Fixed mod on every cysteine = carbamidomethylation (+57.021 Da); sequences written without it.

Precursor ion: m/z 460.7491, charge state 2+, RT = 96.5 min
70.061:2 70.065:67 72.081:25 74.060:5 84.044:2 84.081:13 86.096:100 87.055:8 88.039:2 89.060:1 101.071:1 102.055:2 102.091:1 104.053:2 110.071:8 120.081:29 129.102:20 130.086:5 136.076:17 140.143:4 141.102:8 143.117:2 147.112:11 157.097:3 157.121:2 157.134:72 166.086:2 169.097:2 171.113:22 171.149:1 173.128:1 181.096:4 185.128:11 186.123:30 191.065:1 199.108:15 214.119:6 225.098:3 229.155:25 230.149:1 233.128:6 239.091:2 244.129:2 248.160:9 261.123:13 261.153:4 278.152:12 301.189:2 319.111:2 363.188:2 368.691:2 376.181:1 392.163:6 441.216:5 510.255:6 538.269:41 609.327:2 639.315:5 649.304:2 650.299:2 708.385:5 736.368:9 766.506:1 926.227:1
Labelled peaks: y1 +K = 147.112 | y2 +M = 278.152 | y3 +Y = 441.216 | y4 +P = 538.269 | y5 +T = 639.315 | y6 +P = 736.368 | y6++ = 368.691 | b2 +AI = 185.128 | y1-H2O = 129.102 | y1-NH3 = 130.086 | y2-NH3 = 261.123 | a2 = 157.134 | int. PT-CO = 171.113 | int. PT-H2O = 181.096 | int. PT = 199.108 | int. PYM = 392.163 | P immonium = 70.065 | T immonium = 74.060 | K-NH3 immonium = 84.081 | L/I immonium = 86.096 | M immonium = 104.053 | Y immonium = 136.076
Assignment: AIPTPYMK
Chance of being right: 0.99
Elemental formula: C43H69N9O11S | Matched intensity: 67% | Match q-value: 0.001 | Protein: Zinc protease PqqE (pqqE, O25656) | Taxon: Helicobacter pylori | Measured neutral mass: 919.484 Da | Residues whose order the peaks leave open: A1-I2

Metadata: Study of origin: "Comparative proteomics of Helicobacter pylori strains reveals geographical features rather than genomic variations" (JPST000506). Experimental condition: organism: Helicobacter pylori. Protein digestion was performed with trypsin.